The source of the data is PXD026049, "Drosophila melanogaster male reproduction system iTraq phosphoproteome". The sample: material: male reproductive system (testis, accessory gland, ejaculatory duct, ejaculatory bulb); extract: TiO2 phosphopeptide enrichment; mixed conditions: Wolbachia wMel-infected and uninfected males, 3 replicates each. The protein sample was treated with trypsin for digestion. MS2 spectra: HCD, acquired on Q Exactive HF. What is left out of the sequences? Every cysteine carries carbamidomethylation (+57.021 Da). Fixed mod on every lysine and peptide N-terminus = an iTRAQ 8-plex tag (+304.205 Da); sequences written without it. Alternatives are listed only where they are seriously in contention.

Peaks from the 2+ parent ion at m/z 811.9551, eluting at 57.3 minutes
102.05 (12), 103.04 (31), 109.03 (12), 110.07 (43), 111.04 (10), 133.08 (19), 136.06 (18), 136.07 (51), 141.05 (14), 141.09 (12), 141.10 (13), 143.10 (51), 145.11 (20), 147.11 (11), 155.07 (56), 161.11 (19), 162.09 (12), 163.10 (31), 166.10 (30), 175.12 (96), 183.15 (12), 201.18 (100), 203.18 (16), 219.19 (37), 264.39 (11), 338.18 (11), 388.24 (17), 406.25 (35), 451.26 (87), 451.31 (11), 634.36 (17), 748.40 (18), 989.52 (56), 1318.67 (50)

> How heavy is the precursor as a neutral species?
The calculation (m/z − 1.00728) × 2 returns 1621.896 Da.

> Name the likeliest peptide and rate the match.
#1 TIDNPIVDLYR	near certain, 99%

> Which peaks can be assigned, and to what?
136.07 Y immonium; 175.12 y1; 338.18 y2; 406.25 b1; 451.26 y3; 634.36 b3; 748.40 b4; 989.52 y8

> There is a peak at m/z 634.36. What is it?
m/z 634.36 is due to b3, that is, the first 3 residues (TID), charge 1+.

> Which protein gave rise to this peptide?
Hypoxia up-regulated protein 1 (Grp170, O46067), residues 94 to 104; the same sequence is also encoded elsewhere (other genes: 1).